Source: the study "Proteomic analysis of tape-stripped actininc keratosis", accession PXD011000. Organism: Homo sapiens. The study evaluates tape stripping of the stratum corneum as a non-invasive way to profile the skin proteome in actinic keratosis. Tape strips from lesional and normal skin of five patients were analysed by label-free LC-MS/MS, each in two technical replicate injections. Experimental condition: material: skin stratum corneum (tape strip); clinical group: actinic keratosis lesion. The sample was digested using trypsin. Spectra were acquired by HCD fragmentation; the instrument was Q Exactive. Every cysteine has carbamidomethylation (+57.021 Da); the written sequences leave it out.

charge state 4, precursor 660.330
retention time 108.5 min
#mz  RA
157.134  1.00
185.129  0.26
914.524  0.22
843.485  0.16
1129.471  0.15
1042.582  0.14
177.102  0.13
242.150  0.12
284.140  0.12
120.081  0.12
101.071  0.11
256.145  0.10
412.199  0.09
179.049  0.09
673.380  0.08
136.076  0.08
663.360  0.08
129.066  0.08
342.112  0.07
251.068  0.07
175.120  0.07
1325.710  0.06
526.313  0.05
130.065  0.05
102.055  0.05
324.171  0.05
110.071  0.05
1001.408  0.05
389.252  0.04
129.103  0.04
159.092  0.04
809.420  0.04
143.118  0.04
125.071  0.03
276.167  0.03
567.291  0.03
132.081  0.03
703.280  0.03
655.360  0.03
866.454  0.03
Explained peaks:
175.120: y1 +R
276.167: y2 +T
389.252: y3 +L
526.313: y4 +H
673.380: y5 +F
843.485: y7 +GL
914.524: y8 +A
1042.582: y9 +Q
1325.710: y11 +PW
663.360: y11^2
185.129: b2 +AI
242.150: b3 +G
157.134: a2
129.066: internal GA
256.145: internal PW-CO
284.140: internal PW
412.199: internal QPW
101.071: immonium Q
102.055: immonium E
110.071: immonium H
120.081: immonium F
159.092: immonium W
Call: AIGAEECRPNSQPWQAGLFHLTR
Reliability: high
PTMs: only the fixed ones; Calculated monoisotopic mass: 2637.2870 Da; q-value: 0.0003; Protein's organism: Homo sapiens; Measured neutral mass: 2637.291 Da